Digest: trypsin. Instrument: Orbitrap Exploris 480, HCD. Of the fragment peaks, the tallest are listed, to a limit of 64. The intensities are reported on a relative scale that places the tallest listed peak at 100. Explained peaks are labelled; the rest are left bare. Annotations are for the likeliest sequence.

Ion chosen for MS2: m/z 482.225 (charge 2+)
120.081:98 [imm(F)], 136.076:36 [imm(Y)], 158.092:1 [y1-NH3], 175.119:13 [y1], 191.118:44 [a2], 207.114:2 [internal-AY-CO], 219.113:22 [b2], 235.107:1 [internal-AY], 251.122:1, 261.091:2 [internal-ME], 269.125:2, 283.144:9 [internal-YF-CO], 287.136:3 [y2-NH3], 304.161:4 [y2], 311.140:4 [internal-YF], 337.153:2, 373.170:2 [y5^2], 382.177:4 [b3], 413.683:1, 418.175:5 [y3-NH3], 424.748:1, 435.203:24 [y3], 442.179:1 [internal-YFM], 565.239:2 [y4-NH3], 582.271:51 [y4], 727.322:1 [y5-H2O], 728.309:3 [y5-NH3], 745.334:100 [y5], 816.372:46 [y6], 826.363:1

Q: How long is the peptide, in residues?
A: Length: 7 residues.

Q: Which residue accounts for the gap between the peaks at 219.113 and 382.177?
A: With a residue mass of 163.063, tyrosine (Y) matches the gap of 163.064.

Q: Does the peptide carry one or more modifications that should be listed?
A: No reportable modification.

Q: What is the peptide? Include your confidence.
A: FAYFMER
Confidence: very high

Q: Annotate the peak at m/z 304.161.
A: m/z 304.161 corresponds to y2, i.e. the last 2 residues (ER), charge 1+.

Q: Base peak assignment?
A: m/z 745.334 is due to y5, that is, the last 5 residues (YFMER), charge 1+.

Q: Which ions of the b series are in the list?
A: b2 and b3.

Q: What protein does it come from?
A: Glu/Leu/Phe/Val dehydrogenase (Celly_2037, F0RDU8, Cellulophaga lytica), residues 355 to 361.